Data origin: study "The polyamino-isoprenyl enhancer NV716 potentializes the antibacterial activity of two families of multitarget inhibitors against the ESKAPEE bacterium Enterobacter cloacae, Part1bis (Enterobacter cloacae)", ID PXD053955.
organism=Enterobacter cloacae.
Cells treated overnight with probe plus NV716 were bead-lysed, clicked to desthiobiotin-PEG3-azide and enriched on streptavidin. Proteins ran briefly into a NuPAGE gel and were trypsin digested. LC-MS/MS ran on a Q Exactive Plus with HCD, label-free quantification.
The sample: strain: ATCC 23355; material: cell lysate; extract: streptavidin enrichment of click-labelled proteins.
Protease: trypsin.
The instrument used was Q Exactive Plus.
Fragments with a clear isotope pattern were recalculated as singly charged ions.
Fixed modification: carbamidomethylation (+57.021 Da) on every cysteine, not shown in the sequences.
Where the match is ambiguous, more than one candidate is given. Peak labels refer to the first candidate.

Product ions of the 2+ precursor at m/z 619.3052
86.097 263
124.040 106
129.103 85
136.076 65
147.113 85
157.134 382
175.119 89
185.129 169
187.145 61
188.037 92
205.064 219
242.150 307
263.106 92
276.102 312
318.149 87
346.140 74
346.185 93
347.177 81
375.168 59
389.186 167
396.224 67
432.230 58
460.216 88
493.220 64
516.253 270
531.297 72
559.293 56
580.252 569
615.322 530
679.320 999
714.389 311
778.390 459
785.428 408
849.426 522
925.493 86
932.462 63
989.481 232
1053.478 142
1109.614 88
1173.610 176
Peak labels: {"immonium L/I": 86.097, "a2+": 157.134, "y1+": 175.119, "b2+": 185.129, "internal GM(ox)": 205.064, "b3+": 242.150, "internal GM(ox)A": 276.102, "internal LGM(ox)": 318.149, "y4+": 346.185, "internal GM(ox)AV": 375.168, "b4+": 389.186, "b5-CH4SO+": 396.224, "y5+": 493.220, "y6-CH4SO+": 516.253, "a6+": 531.297, "b6+": 559.293, "y6+": 580.252, "y7-CH4SO+": 615.322, "y7+": 679.320, "y8-CH4SO+": 714.389, "y8+": 778.390, "y9-CH4SO+": 785.428, "y9+": 849.426, "y10-CH4SO+": 932.462, "y11-CH4SO+": 989.481, "y11+": 1053.478}
Candidate: ALGM(ox)AVVSM(ox)GGGR (prob. 99%)
Mods: oxidation on M4 and oxidation on M9
Chemical formula: C49H88N16O17S2
Monoisotopic mass: 1236.5955 Da
Mass error: +0.3 ppm
Matched intensity: 85%
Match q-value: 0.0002
Measured neutral mass: 1236.596 Da
Order not fixed by the main ion series: A1-L2